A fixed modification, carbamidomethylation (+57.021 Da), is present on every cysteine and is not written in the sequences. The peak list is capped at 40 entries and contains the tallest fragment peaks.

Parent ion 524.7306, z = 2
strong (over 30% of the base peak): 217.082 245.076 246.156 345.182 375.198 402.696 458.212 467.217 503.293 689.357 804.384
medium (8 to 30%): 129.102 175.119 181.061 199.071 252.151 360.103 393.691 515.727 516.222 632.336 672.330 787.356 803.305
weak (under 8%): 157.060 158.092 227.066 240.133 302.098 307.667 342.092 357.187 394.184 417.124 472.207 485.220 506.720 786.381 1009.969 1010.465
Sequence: DEDGEKEAR (99%)
Modified residues: none
Elemental formula: C40H65N13O20
Calculated monoisotopic mass: 1047.4469 Da
Intensity explained: 90%
Bond coverage: 8 of 8
Protein's organism: Homo sapiens
Precursor neutral mass: 1047.447 Da
Peak labels: y1-NH3 = 158.092, y1 = 175.119, a2 = 217.082, b2-H2O = 227.066, b2 = 245.076, y2 = 246.156, y4^2 = 252.151, int. EDG = 302.098, y5-H2O^2 = 307.667, b3-H2O = 342.092, y6^2 = 345.182, y3-H2O = 357.187, b3 = 360.103, y3 = 375.198, y7-H2O^2 = 393.691, y7-NH3^2 = 394.184, y7^2 = 402.696, b4 = 417.124, y8-H2O^2 = 458.212, y8^2 = 467.217, y4 = 503.293, precursor-H2O^2 = 515.727, precursor-NH3^2 = 516.222, y5 = 632.336, y6-NH3 = 672.330, y6 = 689.357, y7-NH3 = 787.356, b7 = 803.305, y7 = 804.384

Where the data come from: Species of origin: Homo sapiens. Spectra were acquired by HCD fragmentation.